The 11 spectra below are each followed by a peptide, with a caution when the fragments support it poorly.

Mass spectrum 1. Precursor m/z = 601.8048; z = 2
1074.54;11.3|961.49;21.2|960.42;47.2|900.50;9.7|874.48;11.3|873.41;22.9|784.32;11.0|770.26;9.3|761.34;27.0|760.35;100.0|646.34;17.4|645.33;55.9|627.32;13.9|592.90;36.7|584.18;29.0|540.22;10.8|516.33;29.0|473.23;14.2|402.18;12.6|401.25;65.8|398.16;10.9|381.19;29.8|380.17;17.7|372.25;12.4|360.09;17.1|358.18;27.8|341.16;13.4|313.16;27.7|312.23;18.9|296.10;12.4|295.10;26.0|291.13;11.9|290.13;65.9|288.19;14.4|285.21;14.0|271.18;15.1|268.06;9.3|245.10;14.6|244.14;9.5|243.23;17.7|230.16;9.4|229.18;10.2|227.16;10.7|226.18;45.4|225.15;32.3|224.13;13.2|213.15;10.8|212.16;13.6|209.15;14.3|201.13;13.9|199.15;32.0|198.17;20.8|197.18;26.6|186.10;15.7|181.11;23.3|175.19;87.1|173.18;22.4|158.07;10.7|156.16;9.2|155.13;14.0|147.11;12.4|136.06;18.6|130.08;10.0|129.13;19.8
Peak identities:
- y1, 175.19
- y4, 645.33
- y5, 760.35
- y6, 873.41
- y7, 960.42
- b2-H2O, 224.13
- b2-NH3, 225.15
- b3-NH3, 312.23
- y4 M+1, 646.34
- y5 M+1, 761.34
- y6 M+1, 874.48
- y7 M+1, 961.49
Candidates:
- KLSIDNIY[+79.9663]R at M+1 (0.98)

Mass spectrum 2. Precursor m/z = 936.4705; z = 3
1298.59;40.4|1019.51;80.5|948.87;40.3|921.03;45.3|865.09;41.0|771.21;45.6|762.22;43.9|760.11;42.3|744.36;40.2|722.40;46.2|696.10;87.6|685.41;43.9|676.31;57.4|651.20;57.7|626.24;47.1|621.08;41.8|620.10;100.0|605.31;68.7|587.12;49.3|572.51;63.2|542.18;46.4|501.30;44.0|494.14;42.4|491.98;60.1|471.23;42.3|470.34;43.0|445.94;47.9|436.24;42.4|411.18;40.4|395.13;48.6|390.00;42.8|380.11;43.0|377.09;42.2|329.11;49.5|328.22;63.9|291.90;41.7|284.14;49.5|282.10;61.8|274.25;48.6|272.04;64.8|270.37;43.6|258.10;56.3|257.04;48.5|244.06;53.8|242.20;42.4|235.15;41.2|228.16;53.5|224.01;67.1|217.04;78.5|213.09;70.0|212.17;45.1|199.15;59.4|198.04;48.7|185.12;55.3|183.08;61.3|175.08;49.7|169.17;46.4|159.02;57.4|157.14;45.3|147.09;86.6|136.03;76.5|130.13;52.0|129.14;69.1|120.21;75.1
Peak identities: none
Candidates: unknown

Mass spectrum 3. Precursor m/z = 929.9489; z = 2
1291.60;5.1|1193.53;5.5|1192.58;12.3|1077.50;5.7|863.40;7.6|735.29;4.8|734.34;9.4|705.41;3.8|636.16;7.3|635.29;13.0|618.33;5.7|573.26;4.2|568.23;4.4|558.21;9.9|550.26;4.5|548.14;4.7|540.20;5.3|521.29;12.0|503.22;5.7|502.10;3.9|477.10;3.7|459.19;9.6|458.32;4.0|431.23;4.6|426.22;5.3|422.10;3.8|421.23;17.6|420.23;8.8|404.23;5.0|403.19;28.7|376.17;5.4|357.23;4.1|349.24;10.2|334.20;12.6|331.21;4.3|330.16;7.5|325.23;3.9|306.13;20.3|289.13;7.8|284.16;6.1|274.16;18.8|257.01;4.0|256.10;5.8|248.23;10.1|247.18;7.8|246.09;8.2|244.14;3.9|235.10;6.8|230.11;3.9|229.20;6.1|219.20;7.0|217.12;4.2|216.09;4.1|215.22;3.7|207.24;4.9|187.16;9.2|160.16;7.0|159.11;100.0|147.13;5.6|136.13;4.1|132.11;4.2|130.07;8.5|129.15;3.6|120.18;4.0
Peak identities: none
Candidates: not identified

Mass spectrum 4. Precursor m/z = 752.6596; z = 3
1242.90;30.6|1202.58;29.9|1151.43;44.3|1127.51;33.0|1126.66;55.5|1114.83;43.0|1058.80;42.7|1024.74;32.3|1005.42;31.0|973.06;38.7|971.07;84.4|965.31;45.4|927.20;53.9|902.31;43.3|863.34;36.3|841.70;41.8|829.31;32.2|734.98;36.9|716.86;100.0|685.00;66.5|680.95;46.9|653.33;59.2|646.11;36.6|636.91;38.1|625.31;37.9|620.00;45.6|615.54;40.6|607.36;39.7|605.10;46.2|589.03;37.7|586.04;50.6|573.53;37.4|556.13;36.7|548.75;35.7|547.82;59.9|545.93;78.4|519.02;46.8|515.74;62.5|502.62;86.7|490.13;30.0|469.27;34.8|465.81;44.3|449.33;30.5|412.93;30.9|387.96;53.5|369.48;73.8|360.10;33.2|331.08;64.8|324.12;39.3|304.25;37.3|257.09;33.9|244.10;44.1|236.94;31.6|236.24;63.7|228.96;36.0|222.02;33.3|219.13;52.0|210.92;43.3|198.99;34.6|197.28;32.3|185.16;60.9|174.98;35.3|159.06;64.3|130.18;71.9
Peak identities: none
Candidates: no confident match

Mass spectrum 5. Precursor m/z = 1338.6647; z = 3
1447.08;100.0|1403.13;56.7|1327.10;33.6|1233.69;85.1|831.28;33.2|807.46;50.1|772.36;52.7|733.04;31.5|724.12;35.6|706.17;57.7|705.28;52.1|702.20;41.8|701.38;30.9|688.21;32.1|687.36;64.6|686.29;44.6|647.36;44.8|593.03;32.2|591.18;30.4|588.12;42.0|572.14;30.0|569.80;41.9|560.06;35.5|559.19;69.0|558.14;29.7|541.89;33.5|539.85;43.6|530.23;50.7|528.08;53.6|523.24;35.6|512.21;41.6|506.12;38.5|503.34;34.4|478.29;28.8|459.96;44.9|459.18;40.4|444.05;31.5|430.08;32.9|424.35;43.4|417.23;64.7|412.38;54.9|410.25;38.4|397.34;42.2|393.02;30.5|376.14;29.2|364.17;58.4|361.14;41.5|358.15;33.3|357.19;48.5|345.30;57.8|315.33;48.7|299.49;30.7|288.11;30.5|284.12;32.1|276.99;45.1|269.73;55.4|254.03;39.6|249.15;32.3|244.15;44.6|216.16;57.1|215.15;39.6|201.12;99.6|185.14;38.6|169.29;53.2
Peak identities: none
Candidates: unassigned

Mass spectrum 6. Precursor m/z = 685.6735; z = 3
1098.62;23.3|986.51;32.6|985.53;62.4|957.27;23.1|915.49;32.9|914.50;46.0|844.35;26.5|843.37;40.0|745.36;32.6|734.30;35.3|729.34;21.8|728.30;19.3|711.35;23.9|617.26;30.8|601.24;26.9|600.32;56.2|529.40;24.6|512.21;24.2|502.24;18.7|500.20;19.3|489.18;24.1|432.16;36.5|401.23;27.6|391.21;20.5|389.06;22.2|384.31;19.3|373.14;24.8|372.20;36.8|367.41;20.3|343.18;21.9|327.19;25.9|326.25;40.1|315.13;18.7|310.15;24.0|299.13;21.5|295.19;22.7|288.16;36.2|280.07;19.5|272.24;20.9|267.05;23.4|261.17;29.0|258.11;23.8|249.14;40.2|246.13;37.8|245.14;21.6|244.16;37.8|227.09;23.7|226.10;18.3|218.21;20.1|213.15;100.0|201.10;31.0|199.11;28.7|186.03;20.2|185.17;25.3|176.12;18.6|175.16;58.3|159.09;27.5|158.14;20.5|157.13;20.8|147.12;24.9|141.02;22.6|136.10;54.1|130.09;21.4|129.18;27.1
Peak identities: none
Candidates: unidentified

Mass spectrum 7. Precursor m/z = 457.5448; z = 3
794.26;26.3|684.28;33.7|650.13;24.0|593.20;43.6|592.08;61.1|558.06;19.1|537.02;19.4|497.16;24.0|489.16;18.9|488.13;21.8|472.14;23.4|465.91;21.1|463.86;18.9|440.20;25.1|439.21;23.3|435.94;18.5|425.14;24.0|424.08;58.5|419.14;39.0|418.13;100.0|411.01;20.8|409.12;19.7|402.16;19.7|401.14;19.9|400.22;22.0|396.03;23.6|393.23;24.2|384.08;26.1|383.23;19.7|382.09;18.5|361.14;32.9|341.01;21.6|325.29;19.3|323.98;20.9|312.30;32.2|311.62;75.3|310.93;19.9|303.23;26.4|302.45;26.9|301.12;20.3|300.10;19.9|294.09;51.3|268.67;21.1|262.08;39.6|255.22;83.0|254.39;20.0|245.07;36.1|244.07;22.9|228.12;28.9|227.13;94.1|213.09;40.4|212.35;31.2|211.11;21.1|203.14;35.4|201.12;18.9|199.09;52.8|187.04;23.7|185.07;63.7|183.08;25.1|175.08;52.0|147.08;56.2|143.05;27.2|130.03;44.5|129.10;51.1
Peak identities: none
Candidates: no peptide assigned

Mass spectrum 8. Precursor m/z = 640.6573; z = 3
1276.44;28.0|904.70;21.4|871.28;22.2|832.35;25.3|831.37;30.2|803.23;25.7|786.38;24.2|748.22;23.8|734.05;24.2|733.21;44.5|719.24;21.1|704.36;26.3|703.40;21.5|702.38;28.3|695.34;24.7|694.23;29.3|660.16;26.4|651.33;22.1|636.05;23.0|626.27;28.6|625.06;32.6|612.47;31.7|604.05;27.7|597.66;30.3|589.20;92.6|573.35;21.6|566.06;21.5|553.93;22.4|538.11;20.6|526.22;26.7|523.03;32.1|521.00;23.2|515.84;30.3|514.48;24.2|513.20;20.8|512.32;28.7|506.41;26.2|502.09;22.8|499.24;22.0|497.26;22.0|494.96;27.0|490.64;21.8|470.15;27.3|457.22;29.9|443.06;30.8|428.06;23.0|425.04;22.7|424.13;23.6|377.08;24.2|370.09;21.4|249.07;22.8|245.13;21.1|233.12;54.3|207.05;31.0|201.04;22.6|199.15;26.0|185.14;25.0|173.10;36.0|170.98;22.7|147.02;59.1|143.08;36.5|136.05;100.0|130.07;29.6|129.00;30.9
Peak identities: none
Candidates: no reliable match

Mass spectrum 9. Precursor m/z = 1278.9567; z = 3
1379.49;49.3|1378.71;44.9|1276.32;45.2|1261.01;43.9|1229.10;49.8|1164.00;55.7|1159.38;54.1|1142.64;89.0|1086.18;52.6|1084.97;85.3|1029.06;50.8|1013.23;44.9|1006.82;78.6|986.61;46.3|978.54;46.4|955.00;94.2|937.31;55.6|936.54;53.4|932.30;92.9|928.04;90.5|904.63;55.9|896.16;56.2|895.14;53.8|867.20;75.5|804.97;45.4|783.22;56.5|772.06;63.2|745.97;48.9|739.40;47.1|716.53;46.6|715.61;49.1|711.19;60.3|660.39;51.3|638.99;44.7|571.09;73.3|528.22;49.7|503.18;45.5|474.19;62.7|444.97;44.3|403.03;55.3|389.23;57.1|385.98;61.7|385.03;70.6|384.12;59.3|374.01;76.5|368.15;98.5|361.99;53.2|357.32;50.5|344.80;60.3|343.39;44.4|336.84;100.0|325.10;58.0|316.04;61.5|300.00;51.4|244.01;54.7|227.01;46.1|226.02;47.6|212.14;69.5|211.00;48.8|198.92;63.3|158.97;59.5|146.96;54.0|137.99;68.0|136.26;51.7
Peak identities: none
Candidates: not identified

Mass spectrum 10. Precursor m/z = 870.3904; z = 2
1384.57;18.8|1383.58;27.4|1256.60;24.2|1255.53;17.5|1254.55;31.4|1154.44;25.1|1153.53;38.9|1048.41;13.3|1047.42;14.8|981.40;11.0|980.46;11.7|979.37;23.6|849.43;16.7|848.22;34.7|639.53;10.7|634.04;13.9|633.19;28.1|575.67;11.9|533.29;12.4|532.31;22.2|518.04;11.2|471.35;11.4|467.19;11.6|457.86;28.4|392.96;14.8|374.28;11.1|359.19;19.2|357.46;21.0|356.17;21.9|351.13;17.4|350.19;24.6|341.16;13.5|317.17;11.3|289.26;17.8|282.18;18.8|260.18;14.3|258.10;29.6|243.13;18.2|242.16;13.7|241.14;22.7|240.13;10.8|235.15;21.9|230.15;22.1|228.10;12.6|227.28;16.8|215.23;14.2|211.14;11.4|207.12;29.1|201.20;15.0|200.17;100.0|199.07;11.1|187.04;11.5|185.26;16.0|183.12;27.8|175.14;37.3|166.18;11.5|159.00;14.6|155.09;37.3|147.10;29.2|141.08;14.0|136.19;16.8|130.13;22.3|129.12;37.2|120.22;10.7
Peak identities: none
Candidates: no reliable match

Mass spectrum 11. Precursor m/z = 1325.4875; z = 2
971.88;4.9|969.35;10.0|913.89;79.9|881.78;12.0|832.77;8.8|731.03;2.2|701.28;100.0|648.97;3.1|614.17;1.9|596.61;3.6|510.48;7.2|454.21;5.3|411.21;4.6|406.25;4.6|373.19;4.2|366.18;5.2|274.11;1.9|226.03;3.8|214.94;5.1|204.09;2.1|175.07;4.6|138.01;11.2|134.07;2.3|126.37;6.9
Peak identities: none
Candidates: no confident match

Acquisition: The analysed material came from Mus musculus. Acquisition was done on Orbitrap Fusion Lumos. Expect fragment mass errors of up to 0.5 m/z.